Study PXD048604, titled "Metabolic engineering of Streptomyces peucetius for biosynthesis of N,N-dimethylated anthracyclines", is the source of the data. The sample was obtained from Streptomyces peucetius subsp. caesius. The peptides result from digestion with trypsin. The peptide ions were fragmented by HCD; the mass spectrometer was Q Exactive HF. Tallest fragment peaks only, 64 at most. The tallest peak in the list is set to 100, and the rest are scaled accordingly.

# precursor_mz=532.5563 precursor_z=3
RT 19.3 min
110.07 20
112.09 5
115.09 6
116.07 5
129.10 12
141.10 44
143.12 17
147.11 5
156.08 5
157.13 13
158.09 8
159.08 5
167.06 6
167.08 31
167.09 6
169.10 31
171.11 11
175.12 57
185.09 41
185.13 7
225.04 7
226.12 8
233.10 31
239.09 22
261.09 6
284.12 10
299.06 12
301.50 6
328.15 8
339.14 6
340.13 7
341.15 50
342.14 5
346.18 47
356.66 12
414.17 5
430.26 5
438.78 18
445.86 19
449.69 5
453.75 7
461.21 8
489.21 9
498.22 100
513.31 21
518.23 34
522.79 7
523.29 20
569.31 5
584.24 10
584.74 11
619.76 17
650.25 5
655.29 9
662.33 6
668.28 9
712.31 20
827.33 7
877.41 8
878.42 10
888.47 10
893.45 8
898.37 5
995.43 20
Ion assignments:
110.07	Imm-H
112.09	Imm-R-17
141.10	internal PA-28
158.09	y1-17
169.10	internal PA
175.12	y1
226.12	internal PAG
233.10	a2
261.09	b2
284.12	internal DPA
328.15	y7(2+)
340.13	b3-18
341.15	internal PAGD
346.18	y4
356.66	y8(2+)
414.17	y9(2+)
445.86	y15(3+)
449.69	y10(2+)
461.21	y5
489.21	y11-18(2+)
498.22	y11(2+)
518.23	y6
584.24	y13(2+)
584.74	y13(2+) isotope
619.76	y14(2+)
655.29	y7
668.28	y15(2+)
712.31	y8
827.33	y9
898.37	y10
995.43	y11
First choice: EMPAGDPADGHGN(+0.98)GGGR (0.99)
Formula: C62H94N22O26S; Calculated monoisotopic mass: 1594.6430 Da; Intensity explained: 64%; Bonds covered: 12 of 16; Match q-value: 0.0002; Precursor neutral mass: 1594.647 Da